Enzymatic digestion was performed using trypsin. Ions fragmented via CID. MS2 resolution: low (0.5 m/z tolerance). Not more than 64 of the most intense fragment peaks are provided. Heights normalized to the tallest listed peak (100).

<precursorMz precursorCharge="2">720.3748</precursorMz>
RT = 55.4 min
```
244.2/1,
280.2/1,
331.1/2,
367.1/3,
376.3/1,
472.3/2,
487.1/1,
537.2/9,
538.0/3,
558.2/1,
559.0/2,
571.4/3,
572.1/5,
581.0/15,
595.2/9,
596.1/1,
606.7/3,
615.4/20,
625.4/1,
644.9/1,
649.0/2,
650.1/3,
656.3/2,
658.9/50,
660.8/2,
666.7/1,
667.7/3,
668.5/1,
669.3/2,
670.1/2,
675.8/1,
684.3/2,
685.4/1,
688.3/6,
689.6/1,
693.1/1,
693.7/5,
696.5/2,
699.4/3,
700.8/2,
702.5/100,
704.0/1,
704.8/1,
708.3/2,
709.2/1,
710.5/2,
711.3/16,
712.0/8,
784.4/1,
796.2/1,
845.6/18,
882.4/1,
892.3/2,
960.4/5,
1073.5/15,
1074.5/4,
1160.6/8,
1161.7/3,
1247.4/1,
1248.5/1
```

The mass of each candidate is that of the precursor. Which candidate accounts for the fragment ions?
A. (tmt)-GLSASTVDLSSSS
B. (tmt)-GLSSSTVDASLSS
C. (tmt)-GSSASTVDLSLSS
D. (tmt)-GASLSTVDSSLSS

Option: A; peptide: (tmt)-GLSASTVDLSSSS. Matched fragment ions of the b and y series: 11 for A, 2 for B, 1 for C and 6 for D.

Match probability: 0.99
Ion assignments: 367.1 y4, 595.2 y6, 845.6 b7, 960.4 b8, 1073.5 b9, 1160.6 b10, 711.3 prec-H2O^2, 596.1 y6+i, 1074.5 b9+i, 1161.7 b10+i